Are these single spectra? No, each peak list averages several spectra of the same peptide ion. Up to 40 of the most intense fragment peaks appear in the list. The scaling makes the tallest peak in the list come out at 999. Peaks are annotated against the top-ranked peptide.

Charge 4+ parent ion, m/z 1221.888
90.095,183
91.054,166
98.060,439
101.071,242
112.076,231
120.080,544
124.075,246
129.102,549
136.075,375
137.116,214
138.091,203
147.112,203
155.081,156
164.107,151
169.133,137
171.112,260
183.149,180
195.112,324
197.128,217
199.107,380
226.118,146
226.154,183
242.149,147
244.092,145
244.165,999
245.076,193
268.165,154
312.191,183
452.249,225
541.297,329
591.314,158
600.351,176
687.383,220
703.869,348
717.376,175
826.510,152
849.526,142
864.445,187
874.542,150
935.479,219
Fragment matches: {"147.112": "y1", "244.165": "y2", "717.376": "y7", "864.445": "y8", "935.479": "y9", "600.351": "b5", "687.383": "b6", "703.869": "b13++", "129.102": "y1-H2O", "226.154": "y2-H2O", "541.297": "y5-H2O", "591.314": "int PPPIAD", "101.071": "immonium Q", "120.080": "immonium F", "136.075": "immonium Y"}
Top candidate: KVVLC[Carbamidomethyl]SPPPIADEILYAAQLC[Carbamidomethyl]GVQDVFNVGGAQAIAALAFGTESVPK [toss-up]

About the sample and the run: The specimen is from Escherichia coli. Precursors were fragmented using HCD.